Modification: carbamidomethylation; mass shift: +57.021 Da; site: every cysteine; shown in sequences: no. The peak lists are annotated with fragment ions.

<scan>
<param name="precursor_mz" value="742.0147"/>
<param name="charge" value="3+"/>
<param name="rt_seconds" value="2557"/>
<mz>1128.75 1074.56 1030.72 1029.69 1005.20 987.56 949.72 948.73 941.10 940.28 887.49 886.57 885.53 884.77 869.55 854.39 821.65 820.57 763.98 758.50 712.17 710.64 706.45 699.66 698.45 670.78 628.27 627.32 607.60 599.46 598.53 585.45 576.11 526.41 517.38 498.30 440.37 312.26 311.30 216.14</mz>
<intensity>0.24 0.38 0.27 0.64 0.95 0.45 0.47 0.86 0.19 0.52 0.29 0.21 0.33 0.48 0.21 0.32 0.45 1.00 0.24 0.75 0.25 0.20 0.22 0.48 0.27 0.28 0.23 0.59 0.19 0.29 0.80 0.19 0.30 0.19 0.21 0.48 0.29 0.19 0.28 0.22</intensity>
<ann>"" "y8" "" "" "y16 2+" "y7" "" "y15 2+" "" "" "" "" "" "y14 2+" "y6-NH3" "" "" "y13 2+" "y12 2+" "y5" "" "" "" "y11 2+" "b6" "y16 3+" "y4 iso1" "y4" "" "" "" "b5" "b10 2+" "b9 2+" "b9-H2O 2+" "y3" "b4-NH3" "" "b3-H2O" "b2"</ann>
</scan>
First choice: SKIQKLESDVSTQMEYCR + a sodium ion in place of a proton (+21.982 Da) (site open) - very likely
Neutral mass: 2223.022 Da

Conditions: Organism(s): Ovis aries. The sample: strain: Ile-de-France; material: granulosa cells from preovulatory follicles; fraction: gel band 2. The peptides result from digestion with trypsin. The mass spectrometer used for acquisition was LTQ Orbitrap Velos. Low-resolution MS/MS; allow 0.5 m/z on fragment masses.